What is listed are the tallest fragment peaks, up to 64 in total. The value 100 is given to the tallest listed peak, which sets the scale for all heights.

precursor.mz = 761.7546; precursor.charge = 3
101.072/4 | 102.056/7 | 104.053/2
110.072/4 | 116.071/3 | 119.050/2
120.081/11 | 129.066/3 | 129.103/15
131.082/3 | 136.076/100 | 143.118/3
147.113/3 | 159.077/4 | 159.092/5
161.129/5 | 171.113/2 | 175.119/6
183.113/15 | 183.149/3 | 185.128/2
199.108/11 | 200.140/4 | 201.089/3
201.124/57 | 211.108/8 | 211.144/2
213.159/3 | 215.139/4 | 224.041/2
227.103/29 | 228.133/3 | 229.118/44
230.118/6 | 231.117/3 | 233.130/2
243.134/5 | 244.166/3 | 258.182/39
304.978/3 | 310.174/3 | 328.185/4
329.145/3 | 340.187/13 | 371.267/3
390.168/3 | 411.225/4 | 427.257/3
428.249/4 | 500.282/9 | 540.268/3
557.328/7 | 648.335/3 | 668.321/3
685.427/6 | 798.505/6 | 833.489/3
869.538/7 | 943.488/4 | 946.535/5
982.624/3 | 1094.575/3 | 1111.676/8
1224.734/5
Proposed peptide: EVYPELAEQLELAIKGE[Methyl]LPK
Match confidence: 25%
Also possible: EVYPELAEQLELAIKGELPK[Methyl] (10%)
Too few site-determining ions to place the modification firmly.
Precursor neutral mass: 2282.242 Da
Fragment assignments, taking the likeliest candidate:
147.113: y_1+
244.166: y_2+
557.328: y_5+
685.427: y_6+
798.505: y_7+
869.538: y_8+
982.624: y_9+
1111.676: y_10+
1224.734: y_11+
833.489: y_15++
946.535: y_17++
229.118: b_2+
129.103: y_1-H2O+
211.108: b_2-H2O+
102.056: a_1+
201.124: a_2+
183.149: internal LP-CO
185.128: internal LA
199.108: internal PE-CO
211.144: internal LP
215.139: internal EL-CO
227.103: internal PE
243.134: internal EL
329.145: internal AEQ
340.187: internal PEL
390.168: internal YPE
411.225: internal PELA
427.257: internal LELA
540.268: internal PELAE
668.321: internal PELAEQ
101.072: immonium Q
136.076: immonium Y

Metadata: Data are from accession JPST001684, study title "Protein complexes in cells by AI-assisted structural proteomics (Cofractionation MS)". Species of origin: Bacillus subtilis subsp. subtilis str. 168. Sample details: strain: 168. The protease used was trypsin. Source instrument: Q Exactive.